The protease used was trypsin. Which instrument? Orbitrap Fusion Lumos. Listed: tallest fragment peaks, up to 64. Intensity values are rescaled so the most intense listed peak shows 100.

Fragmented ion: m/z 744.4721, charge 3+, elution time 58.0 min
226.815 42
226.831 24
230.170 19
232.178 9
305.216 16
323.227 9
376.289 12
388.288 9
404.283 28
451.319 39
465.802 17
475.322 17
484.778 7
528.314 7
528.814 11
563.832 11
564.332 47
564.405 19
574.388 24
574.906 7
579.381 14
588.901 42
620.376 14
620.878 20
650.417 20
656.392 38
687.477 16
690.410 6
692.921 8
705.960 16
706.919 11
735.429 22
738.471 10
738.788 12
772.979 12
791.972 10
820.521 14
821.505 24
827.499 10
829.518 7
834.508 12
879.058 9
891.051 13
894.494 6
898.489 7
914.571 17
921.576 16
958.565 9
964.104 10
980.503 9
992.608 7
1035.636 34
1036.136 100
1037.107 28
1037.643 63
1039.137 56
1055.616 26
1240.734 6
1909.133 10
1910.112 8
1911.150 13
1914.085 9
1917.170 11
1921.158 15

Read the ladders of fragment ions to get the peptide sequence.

Precursor neutral mass is 2230.394 Da (m/z 744.4721, charge state 3+).

y-ion ladder, read starting at the C-terminus, from H2O plus a proton (19.018):
y1 451.319: +432.301 = K(+304.21)
y2 564.405: +113.086 = L/I
y? 821.505: +257.100 = tentatively A + W, or E + Q, order unknown
y? 958.565: +137.060 = H
y? 1055.616: +97.051 = P
MH+ exceeds the last y ion by 1175.79, corresponding to a gap that this step does not resolve

Series: b; read from: N-terminus; start: a proton (1.007):
b1 404.283: +403.276 = V with the terminal +304.21
b2 475.322: +71.039 = A
b3 574.388: +99.066 = V
b4 687.477: +113.089 = L/I

From b 687.477, y 1055.616 and the neutral mass: 489.32 = tentatively G + K(+304.21), order unknown

Reading, N- to C-terminus: (tmtpro)-VAVL<gap 489.32>PH<gap 257.100>LK(tmtpro) (unresolved stretches are given as masses). I and L are not distinguished.

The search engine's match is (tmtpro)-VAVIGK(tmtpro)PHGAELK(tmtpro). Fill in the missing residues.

- GK(tmtpro): calculated 489.324, observed 489.32
- GAE: calculated 257.101, observed 257.100
Whole peptide: calculated 2230.398 Da, measured 2230.394.

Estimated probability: 99%
Peak assignments: 588.901 b6(2+), 451.319 y1, 404.283 b1, 1055.616 y7, 821.505 y5, 574.388 b3, 564.405 y2, 475.322 b2, 914.571 y12(2+), 705.960 b8(2+), 305.216 cleaved tag, 687.477 b4, 820.521 y10-H2O(2+), 891.051 b12(2+), 738.788 prec-NH3(3+), 834.508 b11(2+), 376.289 a1, 772.979 y9(2+), 738.471 prec-H2O(3+), 879.058 y11(2+), 958.565 y6, 528.314 y7(2+), 829.518 y10(2+)